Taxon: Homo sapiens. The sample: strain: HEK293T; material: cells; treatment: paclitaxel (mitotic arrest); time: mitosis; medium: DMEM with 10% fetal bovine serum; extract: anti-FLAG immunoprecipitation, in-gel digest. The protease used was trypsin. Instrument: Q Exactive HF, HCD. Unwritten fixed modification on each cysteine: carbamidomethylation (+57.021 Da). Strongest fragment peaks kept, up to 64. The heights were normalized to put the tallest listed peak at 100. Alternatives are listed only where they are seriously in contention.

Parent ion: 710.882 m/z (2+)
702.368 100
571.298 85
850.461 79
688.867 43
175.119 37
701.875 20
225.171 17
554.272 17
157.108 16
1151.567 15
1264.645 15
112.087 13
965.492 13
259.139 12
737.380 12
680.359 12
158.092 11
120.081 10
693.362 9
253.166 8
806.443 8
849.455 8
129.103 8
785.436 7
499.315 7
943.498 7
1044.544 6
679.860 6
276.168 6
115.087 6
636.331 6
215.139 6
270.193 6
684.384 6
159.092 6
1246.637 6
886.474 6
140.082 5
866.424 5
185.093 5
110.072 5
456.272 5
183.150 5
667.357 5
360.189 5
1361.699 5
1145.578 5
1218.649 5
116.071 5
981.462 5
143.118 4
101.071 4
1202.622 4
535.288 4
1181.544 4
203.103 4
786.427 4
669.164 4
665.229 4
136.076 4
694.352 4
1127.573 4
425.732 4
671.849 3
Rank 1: RLWDLTTGTTTR
Confidence: very high, 99%
Modifications: none
Monoisotopic mass: 1419.7470 Da
Intensity explained: 73%
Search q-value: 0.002
Protein match: Small ribosomal subunit protein RACK1 (RACK1, P63244)
Position in protein: 88-99
Termini: one end was not made by the enzyme
Identified fragments:
702.368 100 [precursor-17^2]
571.298 85 [b(4)]
850.461 79 [y(8)]
688.867 43 [unknown]
175.119 37 [y(1)]
701.875 20 [precursor-18^2]
225.171 17 [unknown]
554.272 17 [b(4)-17]
157.108 16 [y(1)-18]
1151.567 15 [y(10)]
1264.645 15 [y(11)]
112.087 13 [imm(R-17)]
965.492 13 [y(9)]
259.139 12 [y(2)-17]
737.380 12 [y(7)]
680.359 12 [unknown]
158.092 11 [y(1)-17]
120.081 10 [unknown]
693.362 9 [unknown]
253.166 8 [b(2)-17]
806.443 8 [unknown]
849.455 8 [unknown]
129.103 8 [unknown]
785.436 7 [b(6)]
499.315 7 [unknown]
943.498 7 [b(8)]
1044.544 6 [b(9)]
679.860 6 [unknown]
276.168 6 [y(2)]
115.087 6 [unknown]
636.331 6 [y(6)]
215.139 6 [int(LT)]
270.193 6 [b(2)]
684.384 6 [b(5)]
159.092 6 [imm(W)]
1246.637 6 [b(11)]
886.474 6 [b(7)]
140.082 5 [unknown]
866.424 5 [unknown]
185.093 5 [int(TT-18)]
110.072 5 [unknown]
456.272 5 [b(3)]
183.150 5 [unknown]
667.357 5 [b(5)-17]
360.189 5 [y(3)-17]
1361.699 5 [unknown]
1145.578 5 [b(10)]
1218.649 5 [a(11)]
116.071 5 [unknown]
981.462 5 [unknown]
143.118 4 [unknown]
101.071 4 [unknown]
1202.622 4 [unknown]
535.288 4 [y(5)]
1181.544 4 [unknown]
203.103 4 [int(TT)]
786.427 4 [unknown]
669.164 4 [unknown]
665.229 4 [unknown]
136.076 4 [unknown]
694.352 4 [unknown]
1127.573 4 [b(10)-18]
425.732 4 [y(8)^2]
671.849 3 [unknown]